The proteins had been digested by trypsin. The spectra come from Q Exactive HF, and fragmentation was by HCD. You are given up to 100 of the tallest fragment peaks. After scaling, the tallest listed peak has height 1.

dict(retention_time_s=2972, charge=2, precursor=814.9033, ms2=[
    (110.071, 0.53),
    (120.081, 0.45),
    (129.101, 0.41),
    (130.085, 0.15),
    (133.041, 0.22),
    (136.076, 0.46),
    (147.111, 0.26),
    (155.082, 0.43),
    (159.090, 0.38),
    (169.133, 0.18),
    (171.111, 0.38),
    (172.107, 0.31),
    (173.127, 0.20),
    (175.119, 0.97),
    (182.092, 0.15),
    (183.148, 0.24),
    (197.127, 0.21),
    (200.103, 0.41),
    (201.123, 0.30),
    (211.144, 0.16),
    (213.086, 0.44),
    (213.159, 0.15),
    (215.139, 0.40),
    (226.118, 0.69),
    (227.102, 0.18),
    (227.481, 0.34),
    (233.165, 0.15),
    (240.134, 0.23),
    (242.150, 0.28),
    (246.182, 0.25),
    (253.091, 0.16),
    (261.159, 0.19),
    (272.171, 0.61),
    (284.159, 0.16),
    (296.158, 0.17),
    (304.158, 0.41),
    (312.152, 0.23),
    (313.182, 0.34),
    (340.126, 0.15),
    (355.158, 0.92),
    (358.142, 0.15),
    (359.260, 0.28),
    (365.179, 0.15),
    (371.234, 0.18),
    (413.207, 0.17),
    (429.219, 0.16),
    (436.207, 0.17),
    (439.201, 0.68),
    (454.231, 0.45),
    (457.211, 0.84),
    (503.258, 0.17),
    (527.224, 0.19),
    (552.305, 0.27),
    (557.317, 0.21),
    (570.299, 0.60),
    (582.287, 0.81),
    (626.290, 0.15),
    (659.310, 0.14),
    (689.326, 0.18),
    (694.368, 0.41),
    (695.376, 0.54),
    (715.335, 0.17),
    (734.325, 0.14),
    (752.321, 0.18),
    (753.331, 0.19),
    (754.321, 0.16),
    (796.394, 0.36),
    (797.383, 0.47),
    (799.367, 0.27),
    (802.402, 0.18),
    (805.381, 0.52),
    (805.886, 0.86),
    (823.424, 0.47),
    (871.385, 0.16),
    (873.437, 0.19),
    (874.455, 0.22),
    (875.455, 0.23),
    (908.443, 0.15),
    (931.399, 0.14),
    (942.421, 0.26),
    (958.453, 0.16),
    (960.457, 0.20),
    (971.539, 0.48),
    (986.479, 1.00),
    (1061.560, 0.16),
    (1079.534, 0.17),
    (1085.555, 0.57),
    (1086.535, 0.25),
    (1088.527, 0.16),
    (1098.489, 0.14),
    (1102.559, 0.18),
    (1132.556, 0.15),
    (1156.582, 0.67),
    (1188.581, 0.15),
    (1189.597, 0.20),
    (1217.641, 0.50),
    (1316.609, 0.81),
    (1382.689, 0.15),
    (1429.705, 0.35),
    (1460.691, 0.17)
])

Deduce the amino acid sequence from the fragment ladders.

The 2+ precursor ion, m/z 814.9033, has neutral mass 1627.792 Da.

Beginning at water plus a proton (19.018), read the y ions from the C-terminus:
y1 175.119: +156.101 = R
y2 272.171: +97.052 = P
y3 371.234: +99.063 = V
y4 557.317: +186.083 = W
y5 694.368: +137.051 = H
y6 823.424: +129.056 = E
y7 986.479: +163.055 = Y
y8 1085.555: +99.076 = V
y9 1156.582: +71.027 = A
y10 1316.609: +160.027 = C(+57.02)
y11 1429.705: +113.096 = L/I
From the end of the y ladder to the whole peptide (MH+): 199.09 = perhaps A + Q (order unknown)

b ladder as read from the N-terminus, with a proton (1.007) as the base:
b2 200.103: +199.096 = perhaps A + Q (order unknown)
b3 313.182: +113.079 = L/I

So far the sequence reads <gap 199.096>LC(cam)AVYEHWVPR, with masses in place of the unread parts. Each L may be isoleucine.

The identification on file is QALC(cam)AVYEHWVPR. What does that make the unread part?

QA accounts for the 199.096 gap (calc. 199.096).
Calculated mass 1627.793 Da; observed 1627.792 Da.

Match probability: 0.99
Fragment assignments: y7 = 986.479 | y1 = 175.119 | precursor-H2O^2+ = 805.886 | y10 = 1316.609 | y9 = 1156.582 | y2 = 272.171 | y8 = 1085.555 | imm(H) = 110.071 | y6 = 823.424 | imm(Y) = 136.076 | b2 = 200.103 | y5 = 694.368 | imm(W) = 159.090 | y11 = 1429.705 | b3 = 313.182 | a2 = 172.107 | imm(C(cam)) = 133.041 | y4 = 557.317 | b5-NH3 = 527.224 | y3 = 371.234 | b3-NH3 = 296.158 | b6-NH3 = 626.290 | b2-H2O = 182.092